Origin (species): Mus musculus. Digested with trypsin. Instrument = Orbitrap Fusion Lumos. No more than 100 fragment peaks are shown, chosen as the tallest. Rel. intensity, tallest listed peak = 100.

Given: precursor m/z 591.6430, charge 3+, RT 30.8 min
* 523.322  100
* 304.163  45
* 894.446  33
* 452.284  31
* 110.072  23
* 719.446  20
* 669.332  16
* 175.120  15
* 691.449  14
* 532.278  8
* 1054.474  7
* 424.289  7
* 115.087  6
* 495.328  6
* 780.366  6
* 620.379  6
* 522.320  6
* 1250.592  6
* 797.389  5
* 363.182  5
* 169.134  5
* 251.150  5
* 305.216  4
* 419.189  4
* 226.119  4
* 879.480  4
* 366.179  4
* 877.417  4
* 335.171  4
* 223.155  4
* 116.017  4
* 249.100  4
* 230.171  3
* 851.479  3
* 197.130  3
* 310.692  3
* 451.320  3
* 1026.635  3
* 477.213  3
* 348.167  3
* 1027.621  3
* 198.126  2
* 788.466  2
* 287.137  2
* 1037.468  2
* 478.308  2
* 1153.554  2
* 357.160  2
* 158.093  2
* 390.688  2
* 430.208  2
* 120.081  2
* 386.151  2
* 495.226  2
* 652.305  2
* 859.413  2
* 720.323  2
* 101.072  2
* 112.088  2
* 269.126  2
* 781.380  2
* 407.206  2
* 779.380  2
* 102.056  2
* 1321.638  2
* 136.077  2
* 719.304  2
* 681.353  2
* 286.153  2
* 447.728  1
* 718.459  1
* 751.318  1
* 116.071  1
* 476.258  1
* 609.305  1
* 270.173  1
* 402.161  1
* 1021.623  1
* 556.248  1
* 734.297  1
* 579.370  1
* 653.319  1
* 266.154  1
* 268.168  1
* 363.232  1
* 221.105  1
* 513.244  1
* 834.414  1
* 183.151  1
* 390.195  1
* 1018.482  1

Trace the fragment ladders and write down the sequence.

At charge 3+, a precursor m/z of 591.6430 gives a neutral mass of 1771.907 Da.

We read the y series from the C-terminus, starting from water plus a proton (19.018):
y1 175.120: +156.102 = R
y2 304.163: +129.043 = E
y3 419.189: +115.026 = D
y4 532.278: +113.089 = L/I
y5 669.332: +137.054 = H
y6 797.389: +128.057 = Q
y7 894.446: +97.057 = P
y8 1054.474: +160.028 = C(+57.02)
y9 1153.554: +99.080 = V
y10 1250.592: +97.038 = P
y11 1321.638: +71.046 = A
From the last y ion up to MH+: 451.28 = F with the terminal +304.21

b series | from N-terminus | start H+ (1.007):
b1 452.284: +451.277 = F with the terminal +304.21
b2 523.322: +71.038 = A
b3 620.379: +97.057 = P
b4 719.446: +99.067 = V
b5 879.480: +160.034 = C(+57.02)

The spectrum matches (tmtpro)-FAPVC(cam)PQHLDER, whose calculated mass is 1771.900 Da. Caveat: nothing in these steps tells L from I.

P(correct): 99%
Annotation:
101.072  Q immonium
102.056  E immonium
110.072  H immonium
112.088  R-NH3 immonium
120.081  F immonium
158.093  y1-NH3
169.134  int(PV-CO)
175.120  y1
197.130  int(PV)
198.126  int(PQ-CO)
223.155  int(HL-CO)
226.119  int(PQ)
251.150  int(HL)
268.168  int(APV)
286.153  y2-H2O
287.137  y2-NH3
304.163  y2
305.216  tag ion
335.171  y5²⁺
357.160  int(PVC(cam))
363.182  int(PQH)
366.179  int(HLD)
386.151  int(C(cam)PQ)
390.195  y6-H2O²⁺
390.688  y6-NH3²⁺
402.161  y3-NH3
419.189  y3
424.289  a1
447.728  y7²⁺
452.284  b1
495.328  a2
523.322  b2
532.278  y4
620.379  b3
652.305  y5-NH3
669.332  y5
691.449  a4
719.446  b4
779.380  y6-H2O
780.366  y6-NH3
797.389  y6
851.479  a5
877.417  y7-NH3
879.480  b5
894.446  y7
1054.474  y8
1153.554  y9
1250.592  y10
1321.638  y11